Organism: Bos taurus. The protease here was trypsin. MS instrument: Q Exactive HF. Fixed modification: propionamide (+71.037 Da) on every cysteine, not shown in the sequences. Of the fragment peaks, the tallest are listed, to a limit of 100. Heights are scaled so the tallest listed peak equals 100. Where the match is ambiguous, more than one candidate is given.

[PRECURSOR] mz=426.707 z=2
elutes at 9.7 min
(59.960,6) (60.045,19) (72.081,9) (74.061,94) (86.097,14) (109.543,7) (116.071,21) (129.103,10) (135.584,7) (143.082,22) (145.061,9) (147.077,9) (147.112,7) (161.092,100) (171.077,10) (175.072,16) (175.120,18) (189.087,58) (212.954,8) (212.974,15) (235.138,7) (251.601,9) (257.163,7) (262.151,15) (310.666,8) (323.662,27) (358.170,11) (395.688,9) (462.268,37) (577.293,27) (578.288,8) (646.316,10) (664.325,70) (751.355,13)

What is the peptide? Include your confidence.
TSSDSISR
How sure: very high

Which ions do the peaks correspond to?
60.045 = S immonium, 74.061 = a1, 86.097 = L/I immonium, 147.077 = int. SS-CO, 161.092 = a2, 171.077 = b2-H2O, 175.072 = int. SS, 175.120 = y1, 189.087 = b2, 262.151 = y2, 323.662 = y6-H2O²⁺, 462.268 = y4, 577.293 = y5, 646.316 = y6-H2O, 664.325 = y6, 751.355 = y7